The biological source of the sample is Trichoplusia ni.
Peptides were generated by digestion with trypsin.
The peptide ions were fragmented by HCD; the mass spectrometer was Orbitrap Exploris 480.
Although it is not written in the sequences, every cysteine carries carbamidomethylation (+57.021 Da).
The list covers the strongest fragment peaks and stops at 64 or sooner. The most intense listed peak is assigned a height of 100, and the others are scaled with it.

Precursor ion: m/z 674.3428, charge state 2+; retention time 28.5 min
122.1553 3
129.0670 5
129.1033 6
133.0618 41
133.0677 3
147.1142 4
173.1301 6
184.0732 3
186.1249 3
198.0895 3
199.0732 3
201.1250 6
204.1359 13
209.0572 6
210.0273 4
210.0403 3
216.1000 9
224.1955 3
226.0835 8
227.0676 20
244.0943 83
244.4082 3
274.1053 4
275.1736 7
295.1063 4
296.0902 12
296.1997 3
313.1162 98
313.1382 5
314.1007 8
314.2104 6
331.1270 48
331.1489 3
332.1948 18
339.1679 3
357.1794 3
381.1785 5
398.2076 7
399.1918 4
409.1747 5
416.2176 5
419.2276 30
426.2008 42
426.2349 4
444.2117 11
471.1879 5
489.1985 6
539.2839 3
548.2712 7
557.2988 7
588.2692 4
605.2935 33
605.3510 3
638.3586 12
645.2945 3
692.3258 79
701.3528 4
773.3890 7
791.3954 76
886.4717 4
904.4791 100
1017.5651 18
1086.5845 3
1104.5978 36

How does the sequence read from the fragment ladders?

Precursor at m/z 674.3428 and 2+, hence neutral mass 1346.671 Da.

y ions: C-terminus first, starting mass water plus a proton (19.018):
y1 147.1142: +128.0964 = K
y2 204.1359: +57.0217 = G
y3 275.1736: +71.0377 = A
y4 332.1948: +57.0212 = G
y5 419.2276: +87.0328 = S
y6 548.2712: +129.0436 = E
y7 605.2935: +57.0223 = G
y8 692.3258: +87.0323 = S
y9 791.3954: +99.0696 = V
y10 904.4791: +113.0837 = L/I
y11 1017.5651: +113.0860 = L/I
y12 1104.5978: +87.0327 = S
Beyond the last y ion, up to the whole peptide (MH+): 243.08 = perhaps D + Q, or E + N (order unknown)

Take a proton (1.007) as the start and read the b series from the N-terminus:
b2 244.0943: +243.0870 = perhaps D + Q, or E + N, or G + W (order unknown)
b3 331.1270: +87.0327 = S
b4 444.2117: +113.0847 = L/I
b5 557.2988: +113.0871 = L/I

Together the steps give [gap 243.0870]SLLVSGESGAGK, with each open stretch written as its mass. Any L could be I.

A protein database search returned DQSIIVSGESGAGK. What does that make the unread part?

- DQ: calculated 243.086, observed 243.0870
The whole peptide comes to 1346.668 Da, against 1346.671 measured.

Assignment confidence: firm, 99%
Interpreted peaks: 129.0670: internal GA | 129.1033: y1-H2O | 147.1142: y1 | 173.1301: internal SI-CO | 186.1249: y2-H2O | 201.1250: internal SI | 204.1359: y2 | 216.1000: a2 | 226.0835: b2-H2O | 227.0676: b2-NH3 | 244.0943: b2 | 274.1053: internal SGE | 275.1736: y3 | 296.1997: internal SII-H2O | 313.1162: b3-H2O | 314.1007: b3-NH3 | 314.2104: internal SII | 331.1270: b3 | 332.1948: y4 | 416.2176: a4 | 419.2276: y5 | 426.2008: b4-H2O | 444.2117: b4 | 539.2839: b5-H2O | 548.2712: y6 | 557.2988: b5 | 588.2692: y7-NH3 | 605.2935: y7 | 638.3586: b6-H2O | 692.3258: y8 | 773.3890: y9-H2O | 791.3954: y9 | 886.4717: y10-H2O | 904.4791: y10 | 1017.5651: y11 | 1086.5845: y12-H2O | 1104.5978: y12